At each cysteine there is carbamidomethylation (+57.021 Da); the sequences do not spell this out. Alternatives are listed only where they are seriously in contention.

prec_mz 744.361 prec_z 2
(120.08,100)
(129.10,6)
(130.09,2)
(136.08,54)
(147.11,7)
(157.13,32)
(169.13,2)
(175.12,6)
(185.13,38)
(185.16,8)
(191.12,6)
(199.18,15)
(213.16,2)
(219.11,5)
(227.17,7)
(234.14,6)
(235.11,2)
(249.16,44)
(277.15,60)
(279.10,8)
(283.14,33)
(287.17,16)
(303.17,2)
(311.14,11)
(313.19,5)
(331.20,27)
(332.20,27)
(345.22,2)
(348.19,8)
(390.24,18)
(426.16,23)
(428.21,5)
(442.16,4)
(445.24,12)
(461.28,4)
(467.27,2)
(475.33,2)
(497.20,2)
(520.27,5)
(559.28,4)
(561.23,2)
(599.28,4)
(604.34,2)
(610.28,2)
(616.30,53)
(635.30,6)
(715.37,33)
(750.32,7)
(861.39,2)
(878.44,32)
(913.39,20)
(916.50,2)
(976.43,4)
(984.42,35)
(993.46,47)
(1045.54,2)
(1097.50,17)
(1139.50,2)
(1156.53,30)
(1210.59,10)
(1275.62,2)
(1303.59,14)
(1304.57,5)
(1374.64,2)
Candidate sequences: {"LAFYDYVGNNPSK": "99%"}
PTMs: none; Order not fixed by the main ion series: none
Labelled peaks:
mz,ion
147.11,y1
234.14,y2
331.20,y3
445.24,y4
559.28,y5
616.30,y6
715.37,y7
878.44,y8
993.46,y9
1156.53,y10
1303.59,y11
1374.64,y12
185.13,b2
332.20,b3
610.28,b5
129.10,y1-H2O
130.09,y1-NH3
313.19,y3-H2O
428.21,y4-NH3
599.28,y6-NH3
976.43,y9-NH3
157.13,a2
191.12,int. AF-CO
219.11,int. AF
279.10,int. YD
283.14,int. FY-CO
311.14,int. FY
426.16,int. FYD
497.20,int. AFYD
120.08,immonium F
136.08,immonium Y

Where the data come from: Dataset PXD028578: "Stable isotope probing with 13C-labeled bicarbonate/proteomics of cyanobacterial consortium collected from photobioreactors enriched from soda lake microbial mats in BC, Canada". Material from Phormidium sp. OSCR was analysed. Sample conditions: material: cell pellet; treatment: 13C-bicarbonate (2% 13C); setting: stirred photobioreactor, 16:8 h light:dark. Protease: trypsin. The fragmentation method was HCD, and the measurements were made on Q Exactive.